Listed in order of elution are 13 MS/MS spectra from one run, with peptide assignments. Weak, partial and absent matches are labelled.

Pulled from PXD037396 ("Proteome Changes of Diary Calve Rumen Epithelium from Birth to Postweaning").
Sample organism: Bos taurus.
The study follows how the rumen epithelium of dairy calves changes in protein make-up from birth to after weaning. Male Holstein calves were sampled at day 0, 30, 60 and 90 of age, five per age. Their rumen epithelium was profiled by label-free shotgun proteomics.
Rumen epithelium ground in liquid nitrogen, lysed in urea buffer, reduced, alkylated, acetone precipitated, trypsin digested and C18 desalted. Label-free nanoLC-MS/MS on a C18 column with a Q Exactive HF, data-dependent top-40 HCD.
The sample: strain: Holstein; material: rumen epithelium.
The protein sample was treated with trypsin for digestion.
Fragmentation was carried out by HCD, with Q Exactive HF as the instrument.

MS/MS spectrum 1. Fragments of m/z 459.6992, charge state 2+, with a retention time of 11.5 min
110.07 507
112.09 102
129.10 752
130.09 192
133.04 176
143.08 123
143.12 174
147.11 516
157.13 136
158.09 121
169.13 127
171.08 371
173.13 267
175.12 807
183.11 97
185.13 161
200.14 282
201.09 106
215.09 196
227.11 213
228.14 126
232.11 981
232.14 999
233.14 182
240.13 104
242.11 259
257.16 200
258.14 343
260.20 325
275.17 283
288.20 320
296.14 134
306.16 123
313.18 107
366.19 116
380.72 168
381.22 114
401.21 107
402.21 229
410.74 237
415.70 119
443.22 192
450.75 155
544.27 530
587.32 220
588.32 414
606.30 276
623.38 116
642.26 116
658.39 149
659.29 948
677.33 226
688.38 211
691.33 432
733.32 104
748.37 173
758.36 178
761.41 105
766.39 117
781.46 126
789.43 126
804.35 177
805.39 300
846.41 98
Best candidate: C[Carbamidomethyl]VDTHMR - secure
Peak assignments:
m/z 110.07: imm(H)
m/z 112.09: imm(R-NH3)
m/z 133.04: a1+
m/z 158.09: y1-NH3+
m/z 175.12: y1+
m/z 232.11: a2+
m/z 306.16: y2+
m/z 443.22: y3+
m/z 544.27: y4+
m/z 642.26: y5-NH3+
m/z 659.29: y5+
m/z 758.36: y6+

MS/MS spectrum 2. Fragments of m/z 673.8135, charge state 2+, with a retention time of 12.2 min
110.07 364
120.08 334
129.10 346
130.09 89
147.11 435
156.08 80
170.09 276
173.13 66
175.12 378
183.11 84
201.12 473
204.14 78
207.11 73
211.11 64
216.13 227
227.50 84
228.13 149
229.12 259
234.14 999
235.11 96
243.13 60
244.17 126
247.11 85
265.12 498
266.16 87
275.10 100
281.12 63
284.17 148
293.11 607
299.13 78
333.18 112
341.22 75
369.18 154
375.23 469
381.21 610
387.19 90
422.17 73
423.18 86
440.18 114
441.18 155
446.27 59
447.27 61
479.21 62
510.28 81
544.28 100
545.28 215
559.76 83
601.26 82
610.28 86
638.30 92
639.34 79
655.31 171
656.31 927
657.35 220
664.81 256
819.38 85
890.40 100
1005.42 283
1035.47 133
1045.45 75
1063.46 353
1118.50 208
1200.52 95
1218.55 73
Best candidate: EVIDAAESPEHK, carrying a sodium ion in place of a proton (+21.982 Da) at an undetermined site - probable
Peak assignments:
m/z 110.07: imm(H)
m/z 129.10: y1-H2O+
m/z 130.09: y1-NH3+
m/z 147.11: y1+
m/z 201.12: a2+
m/z 211.11: b2-H2O+
m/z 229.12: b2+
m/z 266.16: y2-H2O+
m/z 284.17: y2+
m/z 510.28: y4+
m/z 559.76: y10++
m/z 664.81: parent-H2O++
m/z 890.40: y8+
m/z 1005.42: y9+
m/z 1035.47: a10+
m/z 1045.45: b10-H2O+
m/z 1063.46: b10+
m/z 1118.50: y10+
m/z 1200.52: b11+

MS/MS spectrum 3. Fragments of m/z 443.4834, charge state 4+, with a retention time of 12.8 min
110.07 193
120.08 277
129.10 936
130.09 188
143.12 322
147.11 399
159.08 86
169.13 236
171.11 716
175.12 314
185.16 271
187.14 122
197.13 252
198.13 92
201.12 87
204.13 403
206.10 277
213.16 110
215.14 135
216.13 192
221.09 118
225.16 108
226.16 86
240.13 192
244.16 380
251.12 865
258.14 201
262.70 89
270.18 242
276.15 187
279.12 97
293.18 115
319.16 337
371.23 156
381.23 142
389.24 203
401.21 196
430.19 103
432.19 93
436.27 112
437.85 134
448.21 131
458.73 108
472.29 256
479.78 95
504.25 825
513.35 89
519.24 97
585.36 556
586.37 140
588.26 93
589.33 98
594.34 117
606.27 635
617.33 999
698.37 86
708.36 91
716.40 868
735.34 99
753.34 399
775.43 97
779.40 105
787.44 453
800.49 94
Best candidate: KELET[Dehydrated]DDSASKPVLEK - outside chance / KELETDD[Dehydrated]SASKPVLEK - outside chance / KELETD[Dehydrated]DSASKPVLEK - outside chance / KELE[Dehydrated]TDDSASKPVLEK - outside chance
Peak assignments, taking the likeliest candidate:
m/z 129.10: y1-H2O+
m/z 130.09: y1-NH3+
m/z 147.11: y1+
m/z 240.13: b2-H2O+
m/z 258.14: b2+
m/z 276.15: y2+
m/z 293.18: y5++
m/z 371.23: b3+
m/z 389.24: y3+
m/z 436.27: y8++
m/z 479.78: y9++
m/z 585.36: y5+
m/z 800.49: y7+

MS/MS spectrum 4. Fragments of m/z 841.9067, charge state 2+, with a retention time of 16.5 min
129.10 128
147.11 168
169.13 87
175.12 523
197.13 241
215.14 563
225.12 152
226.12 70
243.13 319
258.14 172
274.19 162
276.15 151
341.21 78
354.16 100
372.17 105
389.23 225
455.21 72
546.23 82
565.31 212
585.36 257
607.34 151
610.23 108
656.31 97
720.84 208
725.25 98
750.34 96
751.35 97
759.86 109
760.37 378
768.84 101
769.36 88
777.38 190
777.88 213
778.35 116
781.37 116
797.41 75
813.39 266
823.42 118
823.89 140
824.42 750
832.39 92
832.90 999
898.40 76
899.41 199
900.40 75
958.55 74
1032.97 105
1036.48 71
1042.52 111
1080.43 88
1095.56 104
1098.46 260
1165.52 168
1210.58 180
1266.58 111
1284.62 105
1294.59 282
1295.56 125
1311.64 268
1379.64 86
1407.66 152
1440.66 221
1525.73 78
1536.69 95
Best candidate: ELETDDSASKPVLEK plus a sodium ion in place of a proton (+21.982 Da), site not determined - probable
Peak assignments:
m/z 129.10: y1-H2O+
m/z 147.11: y1+
m/z 169.13: internal PV-CO
m/z 197.13: internal PV
m/z 215.14: a2+
m/z 225.12: b2-H2O+
m/z 243.13: b2+
m/z 258.14: y2-H2O+
m/z 276.15: y2+
m/z 354.16: b3-H2O+
m/z 372.17: b3+
m/z 389.23: y3+
m/z 455.21: b4-H2O+
m/z 585.36: y5+
m/z 610.23: b5+
m/z 656.31: y12++
m/z 720.84: y13++
m/z 725.25: b6+
m/z 759.86: b14-H2O++
m/z 768.84: b14++
m/z 777.38: y14++
m/z 832.90: parent-H2O++
m/z 958.55: y9+
m/z 1080.43: b10-H2O+
m/z 1098.46: b10+
m/z 1210.58: y11+
m/z 1266.58: a12+
m/z 1294.59: b12+
m/z 1311.64: y12+
m/z 1407.66: b13+
m/z 1440.66: y13+
m/z 1536.69: b14+

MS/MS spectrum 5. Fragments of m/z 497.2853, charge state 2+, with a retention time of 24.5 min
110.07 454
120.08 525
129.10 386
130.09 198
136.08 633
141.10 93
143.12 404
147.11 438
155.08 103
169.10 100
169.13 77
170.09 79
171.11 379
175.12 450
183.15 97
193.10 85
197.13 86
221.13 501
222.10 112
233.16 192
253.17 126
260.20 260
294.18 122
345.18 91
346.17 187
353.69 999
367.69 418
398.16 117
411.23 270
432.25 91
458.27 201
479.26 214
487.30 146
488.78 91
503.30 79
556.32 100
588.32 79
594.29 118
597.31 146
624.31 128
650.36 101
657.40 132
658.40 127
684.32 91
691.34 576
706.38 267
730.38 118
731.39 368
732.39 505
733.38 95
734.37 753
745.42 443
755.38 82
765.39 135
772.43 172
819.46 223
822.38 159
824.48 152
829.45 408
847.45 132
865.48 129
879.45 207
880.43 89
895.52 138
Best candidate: no peptide assigned

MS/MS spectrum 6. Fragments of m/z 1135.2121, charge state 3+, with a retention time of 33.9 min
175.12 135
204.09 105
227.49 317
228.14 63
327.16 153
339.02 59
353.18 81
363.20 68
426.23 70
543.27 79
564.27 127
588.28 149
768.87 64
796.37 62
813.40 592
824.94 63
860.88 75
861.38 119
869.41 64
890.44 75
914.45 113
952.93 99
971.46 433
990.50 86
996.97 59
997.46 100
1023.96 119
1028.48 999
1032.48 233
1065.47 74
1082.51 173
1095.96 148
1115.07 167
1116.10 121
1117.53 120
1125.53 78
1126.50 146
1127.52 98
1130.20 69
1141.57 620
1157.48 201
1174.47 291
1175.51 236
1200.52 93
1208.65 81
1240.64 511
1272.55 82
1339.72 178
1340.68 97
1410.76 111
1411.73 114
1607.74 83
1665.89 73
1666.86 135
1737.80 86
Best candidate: QFSHLGSQEC[Carbamidomethyl]PPPASNPSAAVVLGGTPQGGGNQR picked at isotope +1 - probable
Peak assignments:
m/z 175.12: y1+
m/z 228.14: internal LGG
m/z 327.16: internal TPQ
m/z 353.18: internal PPAS
m/z 363.20: internal PPPA
m/z 426.23: internal PSAAV
m/z 588.28: y6+
m/z 796.37: y8-NH3+
m/z 813.40: y8+
m/z 824.94: y18-NH3++
m/z 860.88: b16-NH3++
m/z 861.38: b16-NH3++ M+1
m/z 914.45: y9+
m/z 952.93: b18-NH3++
m/z 971.46: y10+
m/z 1023.96: b20-NH3++
m/z 1028.48: y11+
m/z 1032.48: b20++
m/z 1115.07: y24++
m/z 1141.57: y12+
m/z 1157.48: b10-NH3+
m/z 1174.47: b10+
m/z 1240.64: y13+
m/z 1339.72: y14+
m/z 1410.76: y15+
m/z 1665.89: y18+
m/z 1737.80: b16+

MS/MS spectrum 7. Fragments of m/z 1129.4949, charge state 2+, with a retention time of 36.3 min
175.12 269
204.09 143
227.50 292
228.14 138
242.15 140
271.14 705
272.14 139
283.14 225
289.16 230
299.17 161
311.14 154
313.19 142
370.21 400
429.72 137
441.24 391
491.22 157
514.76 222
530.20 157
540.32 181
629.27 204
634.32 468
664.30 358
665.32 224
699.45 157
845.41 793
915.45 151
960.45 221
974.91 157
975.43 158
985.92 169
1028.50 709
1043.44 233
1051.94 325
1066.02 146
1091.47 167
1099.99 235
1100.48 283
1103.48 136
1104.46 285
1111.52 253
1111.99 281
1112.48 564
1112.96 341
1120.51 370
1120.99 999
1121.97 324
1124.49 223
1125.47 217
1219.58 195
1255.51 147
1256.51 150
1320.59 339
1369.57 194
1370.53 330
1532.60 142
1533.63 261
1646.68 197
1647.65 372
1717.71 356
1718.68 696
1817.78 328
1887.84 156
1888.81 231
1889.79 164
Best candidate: AAQVAVAN[Deamidated]YNMGSNSDYYYR - favoured / AAQVAVANYN[Deamidated]MGSNSDYYYR - outside chance
Peak assignments, taking the likeliest candidate:
m/z 175.12: y1+
m/z 242.15: internal AVA
m/z 271.14: b3+
m/z 299.17: internal AQV
m/z 370.21: b4+
m/z 441.24: b5+
m/z 540.32: b6+
m/z 664.30: y4+
m/z 985.92: y17-NH3++
m/z 1120.51: parent-H2O++
m/z 1120.99: parent-NH3++
m/z 1255.51: y10+
m/z 1256.51: y10+ M+1
m/z 1369.57: y11+
m/z 1532.60: y12+
m/z 1647.65: y13+
m/z 1718.68: y14+
m/z 1888.81: y16+

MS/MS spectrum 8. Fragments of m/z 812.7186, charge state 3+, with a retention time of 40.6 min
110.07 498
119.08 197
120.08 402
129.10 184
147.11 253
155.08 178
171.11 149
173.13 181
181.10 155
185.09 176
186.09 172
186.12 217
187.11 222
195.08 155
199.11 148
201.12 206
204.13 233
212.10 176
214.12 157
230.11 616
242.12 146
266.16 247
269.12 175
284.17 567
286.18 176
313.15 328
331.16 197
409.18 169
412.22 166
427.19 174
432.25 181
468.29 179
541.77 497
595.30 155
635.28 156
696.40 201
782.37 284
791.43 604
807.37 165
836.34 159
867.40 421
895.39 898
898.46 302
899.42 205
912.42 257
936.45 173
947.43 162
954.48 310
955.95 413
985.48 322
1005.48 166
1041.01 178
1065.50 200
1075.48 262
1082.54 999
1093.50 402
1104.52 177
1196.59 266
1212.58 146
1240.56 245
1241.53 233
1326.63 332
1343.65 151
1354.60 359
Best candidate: unidentified

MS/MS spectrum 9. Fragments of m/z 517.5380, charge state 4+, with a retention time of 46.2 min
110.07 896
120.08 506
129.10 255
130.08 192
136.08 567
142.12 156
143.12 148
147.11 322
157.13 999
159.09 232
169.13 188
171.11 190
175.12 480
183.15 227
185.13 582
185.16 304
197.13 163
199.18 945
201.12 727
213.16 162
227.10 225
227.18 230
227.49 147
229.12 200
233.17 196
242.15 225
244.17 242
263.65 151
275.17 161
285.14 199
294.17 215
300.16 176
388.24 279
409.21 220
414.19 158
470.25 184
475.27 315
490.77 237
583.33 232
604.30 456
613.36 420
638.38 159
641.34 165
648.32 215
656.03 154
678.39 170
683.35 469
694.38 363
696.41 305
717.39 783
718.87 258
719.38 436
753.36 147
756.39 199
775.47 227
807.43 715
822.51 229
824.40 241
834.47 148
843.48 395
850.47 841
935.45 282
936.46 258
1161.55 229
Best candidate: TTLRPSPSFVHFLLTHGR picked at isotope +1 - probable
Peak assignments:
m/z 110.07: imm(H)
m/z 120.08: imm(F)
m/z 175.12: y1+
m/z 470.25: y4+
m/z 490.77: y8++
m/z 583.33: y5+
m/z 696.41: y6+
m/z 843.48: y7+

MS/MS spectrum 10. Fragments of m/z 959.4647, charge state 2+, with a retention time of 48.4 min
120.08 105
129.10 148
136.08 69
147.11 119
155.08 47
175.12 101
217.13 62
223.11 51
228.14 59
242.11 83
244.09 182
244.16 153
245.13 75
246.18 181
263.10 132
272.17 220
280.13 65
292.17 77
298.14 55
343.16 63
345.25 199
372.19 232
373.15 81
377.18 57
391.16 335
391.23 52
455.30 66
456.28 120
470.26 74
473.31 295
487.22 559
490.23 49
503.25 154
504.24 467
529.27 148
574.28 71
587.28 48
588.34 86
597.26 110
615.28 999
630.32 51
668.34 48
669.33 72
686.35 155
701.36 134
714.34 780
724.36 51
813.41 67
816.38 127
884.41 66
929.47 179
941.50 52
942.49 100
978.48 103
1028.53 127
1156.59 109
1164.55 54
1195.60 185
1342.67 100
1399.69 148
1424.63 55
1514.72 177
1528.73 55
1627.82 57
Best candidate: GPSYNGWQVLDATPQER - secure
Peak assignments:
m/z 136.08: imm(Y)
m/z 155.08: b2+
m/z 175.12: y1+
m/z 242.11: b3+
m/z 529.27: y4+
m/z 630.32: y5+
m/z 701.36: y6+
m/z 816.38: y7+
m/z 929.47: y8+
m/z 1028.53: y9+
m/z 1156.59: y10+
m/z 1342.67: y11+
m/z 1399.69: y12+

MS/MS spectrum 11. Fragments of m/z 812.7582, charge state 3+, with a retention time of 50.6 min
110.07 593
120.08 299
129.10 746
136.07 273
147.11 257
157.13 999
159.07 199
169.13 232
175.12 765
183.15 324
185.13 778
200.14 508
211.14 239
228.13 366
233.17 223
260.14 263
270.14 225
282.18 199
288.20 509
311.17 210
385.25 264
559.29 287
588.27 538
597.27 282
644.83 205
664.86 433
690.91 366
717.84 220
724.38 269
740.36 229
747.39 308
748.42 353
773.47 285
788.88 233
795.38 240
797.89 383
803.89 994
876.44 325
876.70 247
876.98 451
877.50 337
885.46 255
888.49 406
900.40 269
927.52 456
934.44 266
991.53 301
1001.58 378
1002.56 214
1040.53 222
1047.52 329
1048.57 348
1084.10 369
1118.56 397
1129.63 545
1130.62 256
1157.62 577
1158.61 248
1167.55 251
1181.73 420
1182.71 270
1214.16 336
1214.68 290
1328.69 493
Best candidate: DALGRPHQC[Carbamidomethyl]GTIQLDFQLPLR picked at isotope +1 - probable
Peak assignments:
m/z 110.07: imm(H)
m/z 120.08: imm(F)
m/z 159.07: a2+
m/z 175.12: y1+
m/z 288.20: y2+
m/z 385.25: y3+
m/z 588.27: b11-H2O++
m/z 597.27: b11++
m/z 717.84: b13++
m/z 747.39: b7+
m/z 773.47: y6+
m/z 888.49: y7+
m/z 1001.58: y8+
m/z 1129.63: y9+

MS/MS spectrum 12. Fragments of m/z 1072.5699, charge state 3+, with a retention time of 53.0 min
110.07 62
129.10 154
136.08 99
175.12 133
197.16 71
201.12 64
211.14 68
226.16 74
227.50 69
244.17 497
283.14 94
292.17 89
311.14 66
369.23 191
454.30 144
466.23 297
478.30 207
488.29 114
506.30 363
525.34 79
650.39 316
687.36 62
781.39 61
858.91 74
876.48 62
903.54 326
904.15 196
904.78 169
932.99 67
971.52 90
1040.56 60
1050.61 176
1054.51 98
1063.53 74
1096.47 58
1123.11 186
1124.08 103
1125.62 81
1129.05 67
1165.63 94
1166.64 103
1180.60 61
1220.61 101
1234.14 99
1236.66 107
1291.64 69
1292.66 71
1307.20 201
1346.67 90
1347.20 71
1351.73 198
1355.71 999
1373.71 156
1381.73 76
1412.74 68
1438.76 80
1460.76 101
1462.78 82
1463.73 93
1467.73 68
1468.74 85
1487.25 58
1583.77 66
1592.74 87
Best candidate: KYTLPPGVDPTLVSSSLSPEGTLTVEAPLPK with a sodium ion in place of a proton (+21.982 Da) (unlocalised) - uncertain
Peak assignments:
m/z 129.10: y1-H2O+
m/z 136.08: imm(Y)
m/z 201.12: internal SL
m/z 211.14: internal LP
m/z 226.16: y2-H2O+
m/z 244.17: y2+
m/z 292.17: b2+
m/z 454.30: y4+
m/z 466.23: internal PPGVD
m/z 478.30: a4+
m/z 488.29: b4-H2O+
m/z 506.30: b4+
m/z 525.34: y5+
m/z 687.36: y13++
m/z 876.48: y8+
m/z 971.52: b9+
m/z 1123.11: y22++
m/z 1180.60: y23++
m/z 1307.20: y26++
m/z 1347.20: y27-NH3++
m/z 1355.71: y27++
m/z 1373.71: y13+
m/z 1381.73: b27++
m/z 1460.76: y14+
m/z 1462.78: y29++

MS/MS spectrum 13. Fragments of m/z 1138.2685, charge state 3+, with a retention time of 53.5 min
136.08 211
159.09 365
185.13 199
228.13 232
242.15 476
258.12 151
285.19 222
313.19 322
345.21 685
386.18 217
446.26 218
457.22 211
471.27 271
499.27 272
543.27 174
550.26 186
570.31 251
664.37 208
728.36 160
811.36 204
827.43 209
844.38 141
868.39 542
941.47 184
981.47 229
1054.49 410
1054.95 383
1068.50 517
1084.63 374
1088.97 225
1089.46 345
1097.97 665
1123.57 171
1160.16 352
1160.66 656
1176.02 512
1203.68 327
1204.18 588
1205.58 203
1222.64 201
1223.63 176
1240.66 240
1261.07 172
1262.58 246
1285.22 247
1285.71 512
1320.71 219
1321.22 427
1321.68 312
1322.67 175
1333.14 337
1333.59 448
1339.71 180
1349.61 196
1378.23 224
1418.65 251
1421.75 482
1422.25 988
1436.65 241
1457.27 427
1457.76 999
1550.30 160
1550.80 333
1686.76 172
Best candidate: LAGAWASDAYSPQGLRPVVSTEAPPIIFATPTK picked at isotope +1 - outside chance / LAGAWASDAYSPQ[Deamidated]GLRPVVSTEAPPIIFATPTK - outside chance
Peak assignments, taking the likeliest candidate:
m/z 136.08: imm(Y)
m/z 159.09: imm(W)
m/z 185.13: b2+
m/z 242.15: b3+
m/z 285.19: a4+
m/z 313.19: b4+
m/z 345.21: y3+
m/z 386.18: internal AGAW
m/z 446.26: y4+
m/z 471.27: a5+
m/z 499.27: b5+
m/z 570.31: b6+
m/z 664.37: y6+
m/z 1084.63: y10+
m/z 1160.16: y22++
m/z 1160.66: y22++ M+1
m/z 1203.68: y23++
m/z 1204.18: y23++ M+1
m/z 1285.22: y24++
m/z 1320.71: y25++
m/z 1321.22: y25++ M+1
m/z 1378.23: y26++
m/z 1421.75: y27++
m/z 1422.25: y27++ M+1
m/z 1457.27: y28++
m/z 1457.76: y28++ M+1
m/z 1550.30: y29++
m/z 1550.80: y29++ M+1